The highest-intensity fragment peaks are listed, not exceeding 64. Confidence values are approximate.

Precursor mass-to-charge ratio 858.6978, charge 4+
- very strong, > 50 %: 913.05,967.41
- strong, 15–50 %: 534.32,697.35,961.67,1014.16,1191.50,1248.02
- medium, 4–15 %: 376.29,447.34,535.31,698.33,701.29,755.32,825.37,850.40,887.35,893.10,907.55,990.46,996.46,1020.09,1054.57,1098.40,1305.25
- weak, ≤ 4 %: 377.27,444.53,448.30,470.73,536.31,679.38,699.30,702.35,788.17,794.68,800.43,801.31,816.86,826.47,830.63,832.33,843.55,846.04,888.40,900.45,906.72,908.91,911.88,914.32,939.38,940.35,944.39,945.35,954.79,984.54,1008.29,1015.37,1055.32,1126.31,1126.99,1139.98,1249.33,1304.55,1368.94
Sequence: (tmt)-ITSAVWGPLGEC(cam)VIAGHESGELNQYSAK(tmt) (almost certain)
Chemical formula: C146[13C]8H241N37[15N]2O47S | Monoisotopic mass: 3430.7597 Da | Matched intensity: 23% | Backbone bonds with an ion: 9 of 27 | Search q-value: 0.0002 | Protein match: Eukaryotic translation initiation factor 3 subunit I (Eif3i, Q9QZD9) | Location: 149-176 | Protein's organism: Mus musculus | Precursor neutral mass: 3430.762 Da
Identified fragments: 376.29 = y1, 447.34 = y2, 534.32 = y3, 697.35 = y4, 825.37 = y5, 939.38 = y6, 701.29 = b5, 887.35 = b6, 1126.31 = b20^2+, 377.27 = y1 isotope, 448.30 = y2 isotope, 535.31 = y3 isotope, 698.33 = y4 isotope, 702.35 = b5 isotope, 826.47 = y5 isotope, 940.35 = y6 isotope

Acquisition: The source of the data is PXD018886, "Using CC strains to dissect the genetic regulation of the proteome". The biological source of the sample is Mus musculus. Sample conditions: material: liver; strain: Collaborative Cross inbred strains (mixed); mixed: 10 Collaborative Cross mice of both sexes plus pooled reference channel. The digesting enzyme was trypsin. Mass spectrometer: Orbitrap Fusion Lumos. Fragmentation method: CID. Low-resolution MS/MS; allow 0.5 m/z on fragment masses.